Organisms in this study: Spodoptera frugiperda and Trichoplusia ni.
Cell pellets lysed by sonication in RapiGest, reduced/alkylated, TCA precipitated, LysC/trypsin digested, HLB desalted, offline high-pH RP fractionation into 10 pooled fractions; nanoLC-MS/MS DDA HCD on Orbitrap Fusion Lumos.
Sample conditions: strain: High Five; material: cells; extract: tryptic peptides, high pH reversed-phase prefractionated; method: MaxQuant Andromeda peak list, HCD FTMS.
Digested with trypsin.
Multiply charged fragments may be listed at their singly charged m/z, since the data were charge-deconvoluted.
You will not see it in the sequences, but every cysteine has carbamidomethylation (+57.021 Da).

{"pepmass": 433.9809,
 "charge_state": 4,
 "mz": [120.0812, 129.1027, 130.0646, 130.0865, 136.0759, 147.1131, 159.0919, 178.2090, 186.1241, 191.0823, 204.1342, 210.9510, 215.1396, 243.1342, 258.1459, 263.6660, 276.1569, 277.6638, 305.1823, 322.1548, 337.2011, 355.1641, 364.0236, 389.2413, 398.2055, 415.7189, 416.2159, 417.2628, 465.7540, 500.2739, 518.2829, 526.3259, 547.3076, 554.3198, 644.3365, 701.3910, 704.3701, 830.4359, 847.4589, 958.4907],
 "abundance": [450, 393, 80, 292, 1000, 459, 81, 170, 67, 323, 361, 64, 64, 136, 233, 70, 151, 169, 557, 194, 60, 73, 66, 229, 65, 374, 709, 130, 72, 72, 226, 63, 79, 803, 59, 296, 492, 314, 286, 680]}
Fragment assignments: {"y1 +K": 147.1131, "y2 +G": 204.1342, "y3 +T": 305.1823, "y5 +LE": 547.3076, "b3 +RLF": 417.2628, "b4 +H": 554.3198, "b4²⁺": 277.6638, "b5 +F": 701.3910, "b6 +E": 830.4359, "b6²⁺": 415.7189, "b7 +Q": 958.4907, "y1-H2O": 129.1027, "y1-NH3": 130.0865, "y2-H2O": 186.1241, "y4-H2O": 416.2159, "a4": 526.3259, "internal LE-CO": 215.1396, "internal LE": 243.1342, "F immonium": 120.0812}
Top hit: RLFHFEQLDLETGK
ID confidence: very high, 99%
Other contenders: none close
Modifications: none | Calculated monoisotopic mass: 1731.8944 Da | Mass error: +0.0 ppm | Share of listed intensity explained: 61% | Cleavages seen: 9 of 13 | Organism: Trichoplusia ni | Neutral mass: 1731.894 Da | Order not fixed by the main ion series: R1-F3, L8-D9, L10-E11